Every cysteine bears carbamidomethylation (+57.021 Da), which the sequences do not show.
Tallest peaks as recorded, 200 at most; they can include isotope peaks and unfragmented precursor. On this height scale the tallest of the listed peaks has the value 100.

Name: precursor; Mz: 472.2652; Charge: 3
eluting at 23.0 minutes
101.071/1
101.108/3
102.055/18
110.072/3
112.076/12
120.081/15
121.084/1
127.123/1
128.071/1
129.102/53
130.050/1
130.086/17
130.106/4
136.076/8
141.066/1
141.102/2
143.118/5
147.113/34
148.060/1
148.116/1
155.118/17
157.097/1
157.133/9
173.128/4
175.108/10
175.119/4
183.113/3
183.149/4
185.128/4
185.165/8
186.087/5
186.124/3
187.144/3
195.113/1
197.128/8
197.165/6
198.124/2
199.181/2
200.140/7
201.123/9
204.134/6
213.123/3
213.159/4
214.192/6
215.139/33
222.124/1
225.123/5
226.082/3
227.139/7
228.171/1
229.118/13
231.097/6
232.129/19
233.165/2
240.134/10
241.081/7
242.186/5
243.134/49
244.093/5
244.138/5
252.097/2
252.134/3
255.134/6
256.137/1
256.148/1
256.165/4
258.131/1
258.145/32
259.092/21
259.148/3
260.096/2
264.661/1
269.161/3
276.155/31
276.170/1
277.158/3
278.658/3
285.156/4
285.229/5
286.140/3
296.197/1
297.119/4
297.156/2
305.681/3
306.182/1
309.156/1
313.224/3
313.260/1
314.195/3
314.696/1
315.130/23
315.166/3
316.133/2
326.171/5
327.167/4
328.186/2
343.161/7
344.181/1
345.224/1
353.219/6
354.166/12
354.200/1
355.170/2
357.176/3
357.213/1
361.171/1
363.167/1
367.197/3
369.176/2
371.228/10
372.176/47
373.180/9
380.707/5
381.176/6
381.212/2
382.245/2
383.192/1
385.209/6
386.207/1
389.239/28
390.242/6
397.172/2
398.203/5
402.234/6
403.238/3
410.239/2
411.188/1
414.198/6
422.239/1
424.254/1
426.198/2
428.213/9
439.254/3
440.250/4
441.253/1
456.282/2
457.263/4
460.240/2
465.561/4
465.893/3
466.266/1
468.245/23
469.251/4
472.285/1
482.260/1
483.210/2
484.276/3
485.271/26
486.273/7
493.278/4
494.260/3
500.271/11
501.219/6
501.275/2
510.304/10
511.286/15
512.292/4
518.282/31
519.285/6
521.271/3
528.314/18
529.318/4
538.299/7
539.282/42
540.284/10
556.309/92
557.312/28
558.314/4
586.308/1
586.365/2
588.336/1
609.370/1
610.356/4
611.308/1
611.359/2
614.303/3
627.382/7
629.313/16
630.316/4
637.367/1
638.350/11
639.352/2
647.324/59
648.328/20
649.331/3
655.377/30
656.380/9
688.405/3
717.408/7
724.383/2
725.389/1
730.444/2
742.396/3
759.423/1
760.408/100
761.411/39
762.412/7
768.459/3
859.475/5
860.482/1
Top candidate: KIENAVIEELEK (firm)
Modifications: none; Formula: C62H107N15O22; Precursor error: +1.6 ppm; Backbone bonds with an ion: 10 of 11; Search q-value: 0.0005; Source protein: Nitroreductase (Cthe_3037, A3DJV4); Location: 59-70; Stretches of unproven order: K1-I2
Assignments:
y6	760.408
b5	556.309
y5	647.324
y1-18	129.102
int IE	243.134
int IEE	372.176
b5-17	539.282
y6+i	761.411
y1	147.113
int IE-28	215.139
y2-18	258.145
y4	518.282
y2	276.155
b6	655.377
y3	389.239
b5+i	557.312
b4	485.271
b4-17	468.245
int ENA	315.130
int EE	259.092
y5+i	648.328
imm. E	102.055
a5	528.314
y1-17	130.086
y5-18	629.313
int IEE-18	354.166
y4-18	500.271
b6-17	638.350
b5-17+i	540.284
b3	371.228
int IEE+i	373.180
int IENA	428.213
b6+i	656.380
int VI-28	185.165
a6	627.382
int EE-18	241.081
b5-18	538.299
b4+i	486.273
y6+2i	762.412
int ENAV	414.198
b3-18	353.219
int EELE	501.219
y4+i	519.285
a2	214.192
int EE-28	231.097
y3+i	390.242
int IE+i	244.138
int IE-18	225.123
int EN	244.093
b2	242.186
int NA	186.087
y7	859.475
y6(2+)	380.707
a5+i	529.318
b4-17+i	469.251
int ENA-18	297.119
b5+2i	558.314
int VI	213.159
y1-18+i	130.106
y5-18+i	630.316
b8-18(2+)	440.250
int NAV	285.156
int IEN	357.176
a1	101.108
y5+2i	649.331
y2-18+i	259.148
int EN-18	226.082
b7	768.459
y2+i	277.158
b5(2+)	278.658
y6-18	742.396
y6(2+)+i	381.212
int ENA+i	316.133
b6-17+i	639.352
y4-18+i	501.275
int EE+i	260.096
int IEE-18+i	355.170
y1+i	148.116
b6-18	637.367
b3-17	354.200
y7+i	860.482

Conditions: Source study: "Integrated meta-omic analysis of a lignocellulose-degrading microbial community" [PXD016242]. Conditions of this sample: organism: SEM1b microbial consortium (Ruminiclostridium thermocellum, Coprothermobacter proteolyticus, Methanothermobacter thermautotrophicus and others); material: cells from culture; medium: spruce cellulose medium; time: 13 h. Enzyme used for proteolysis: trypsin. MS/MS on Q Exactive, fragmentation by HCD.